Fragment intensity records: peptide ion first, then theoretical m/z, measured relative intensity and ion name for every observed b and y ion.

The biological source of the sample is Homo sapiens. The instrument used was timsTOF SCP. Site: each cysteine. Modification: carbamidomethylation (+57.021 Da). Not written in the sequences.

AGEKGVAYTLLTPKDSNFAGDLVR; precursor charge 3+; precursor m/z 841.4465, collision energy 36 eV
386.203 490 b4+
387.271 319 y3+
439.224 460 b9++
443.225 576 b5+
495.766 460 b10++
542.293 490 b6+
552.308 741 b11++
559.320 349 y5+
602.832 380 b12++
611.315 276 y11++
613.330 368 b7+
630.357 343 y6+
659.841 466 y12++
710.365 582 y13++
772.920 233 b15++
776.394 349 b8+
777.425 147 y7+
873.457 245 b17++
873.973 999 y16++
877.441 159 b9+
891.468 202 y8+
946.991 466 b18++
982.510 527 b19++
990.525 460 b10+
1040.557 441 y19++
1068.534 392 b21++
1069.068 116 y20++
1093.527 178 y10+
1204.657 374 b12+
1221.622 288 y11+
1318.675 380 y12+
1419.723 233 y13+

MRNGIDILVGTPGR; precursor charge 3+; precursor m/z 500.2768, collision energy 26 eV
329.193 763 y3+
344.166 471 b6++
400.708 776 b7++
430.241 261 y4+
457.250 331 b8++
487.262 999 y5+
572.297 204 b5+
586.331 846 y6+
687.324 363 b6+
699.415 318 y7+
800.408 382 b7+
913.492 191 b8+
1012.561 223 b9+

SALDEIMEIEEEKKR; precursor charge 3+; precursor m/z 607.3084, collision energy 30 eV
303.214 431 y2+
387.187 416 b4+
431.309 68 y3+
466.264 484 y7++
516.230 538 b5+
530.785 522 y8++
560.352 68 y4+
596.306 999 y9++
652.848 409 y10++
689.394 257 y5+
717.369 605 y11++
774.882 409 y12++
818.437 605 y6+
831.424 628 y13++
931.521 363 y7+
1060.563 409 y8+
1191.604 98 y9+

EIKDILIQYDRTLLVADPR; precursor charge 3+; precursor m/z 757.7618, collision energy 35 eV
243.134 115 b2+
272.172 999 y2+
371.229 74 b3+
458.236 260 y4+
486.256 192 b4+
520.814 151 y9++
557.304 145 y5+
599.340 136 b5+
616.332 59 b10++
659.859 269 y11++
670.388 100 y6+
694.383 177 b11++
712.424 174 b6+
723.889 384 y12++
780.431 142 y13++
801.448 160 b13++
825.508 115 b7+
836.973 186 y14++
893.515 130 y15++
943.043 186 b16++
951.028 177 y16++
953.567 83 b8+
1000.557 106 b17++
1015.076 121 y17++

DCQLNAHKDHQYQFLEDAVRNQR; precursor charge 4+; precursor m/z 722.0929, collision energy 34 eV
276.065 999 b2+
303.178 511 y2+
372.217 579 y6++
404.123 346 b3+
417.220 556 y3+
517.208 488 b4+
624.328 631 y10++
674.297 503 b11++
755.828 360 b12++
769.889 255 y12++
833.918 406 y13++
902.448 443 y14++
959.961 421 y15++
967.441 180 b8+
1024.009 518 y16++

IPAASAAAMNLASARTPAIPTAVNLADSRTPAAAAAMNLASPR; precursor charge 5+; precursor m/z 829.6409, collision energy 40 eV
272.172 369 y2+
353.218 450 b4+
359.204 229 y3+
430.226 532 y8++
430.241 565 y4+
440.250 229 b5+
501.263 999 y10++
511.287 418 b6+
543.325 500 y5+
582.325 360 b7+
653.362 311 b8+
657.368 524 y6+
784.402 352 b9+
788.408 442 y7+
792.917 565 y16++
833.441 377 b18++
859.445 434 y8+
885.949 418 y18++
898.445 352 b10+
930.483 303 y9+
942.491 729 y19++
999.513 631 y20++
1001.520 434 y10+

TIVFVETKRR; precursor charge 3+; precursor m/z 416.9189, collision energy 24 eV
314.207 171 b3+
331.220 231 y2+
345.206 224 y5++
394.741 263 y6++
459.315 134 y3+
459.768 173 b8++
468.275 258 y7++
517.809 999 y8++
560.344 227 b5+
560.363 66 y4+
574.351 346 y9++
689.387 183 b6+
689.405 49 y5+
788.474 127 y6+
918.529 246 b8+
935.542 78 y7+